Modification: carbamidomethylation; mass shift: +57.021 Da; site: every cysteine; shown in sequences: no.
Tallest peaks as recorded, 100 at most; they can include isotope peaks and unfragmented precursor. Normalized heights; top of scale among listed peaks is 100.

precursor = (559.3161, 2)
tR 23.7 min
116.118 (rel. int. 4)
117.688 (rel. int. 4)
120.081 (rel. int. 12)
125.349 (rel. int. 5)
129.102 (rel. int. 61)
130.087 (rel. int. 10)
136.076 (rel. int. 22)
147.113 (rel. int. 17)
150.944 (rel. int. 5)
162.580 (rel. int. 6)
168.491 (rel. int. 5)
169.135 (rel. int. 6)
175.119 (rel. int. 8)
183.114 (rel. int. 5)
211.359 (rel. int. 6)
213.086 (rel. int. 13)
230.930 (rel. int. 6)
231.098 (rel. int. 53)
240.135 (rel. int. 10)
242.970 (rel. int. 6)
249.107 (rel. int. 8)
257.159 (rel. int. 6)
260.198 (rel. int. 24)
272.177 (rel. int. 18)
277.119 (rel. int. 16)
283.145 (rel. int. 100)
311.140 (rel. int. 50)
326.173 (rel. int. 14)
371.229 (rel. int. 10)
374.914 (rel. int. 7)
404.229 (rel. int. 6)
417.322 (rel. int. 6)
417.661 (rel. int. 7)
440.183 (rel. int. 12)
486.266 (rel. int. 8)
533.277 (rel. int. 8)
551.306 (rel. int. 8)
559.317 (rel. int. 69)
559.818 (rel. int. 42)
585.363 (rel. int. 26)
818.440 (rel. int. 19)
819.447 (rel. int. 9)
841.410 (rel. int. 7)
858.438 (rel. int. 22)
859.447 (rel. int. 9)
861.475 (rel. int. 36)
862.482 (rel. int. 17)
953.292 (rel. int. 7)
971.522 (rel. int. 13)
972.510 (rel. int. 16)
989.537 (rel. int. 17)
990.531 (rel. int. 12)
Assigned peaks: 147.113 (y1 +K), 260.198 (y2 +I), 585.363 (y5 +PVE), 861.475 (y7 +FE), 989.537 (y8 +Q), 257.159 (b2 +KQ), 404.229 (b3 +F), 533.277 (b4 +E), 858.438 (b7 +PVE), 971.522 (b8 +I), 486.266 (b8(2+)), 129.102 (y1-H2O), 130.087 (y1-NH3), 371.229 (y3-H2O), 972.510 (y8-NH3), 240.135 (b2-NH3), 841.410 (b7-NH3), 559.317 (precursor(2+)), 326.173 (int. EPV), 120.081 (imm F), 559.818 (precursor(2+) iso1), 859.447 (b7 iso1), 862.482 (y7 iso1)
Best candidate: KQFEPVEIK, very high, 99%
Calculated monoisotopic mass: 1116.6179 Da
Precursor mass error: -0.2 ppm
Matched intensity: 51%
Bonds covered: 6 of 8
Source protein: Protein SPT2 homolog (SPTY2D1, Q68D10)

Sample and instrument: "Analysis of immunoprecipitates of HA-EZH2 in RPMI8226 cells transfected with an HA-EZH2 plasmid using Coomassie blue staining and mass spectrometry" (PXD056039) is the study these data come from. The sample derives from Homo sapiens. The sample: strain: RPMI8226; material: myeloma cell line immunoprecipitate; genotype: transfected with HA-EZH2 plasmid; treatment: anti-HA immunoprecipitation (bait HA-EZH2); extract: anti-HA immunoprecipitate, SDS-PAGE gel band, trypsin digest. Digested with trypsin. Note that the data were acquired on LTQ Orbitrap with HCD fragmentation.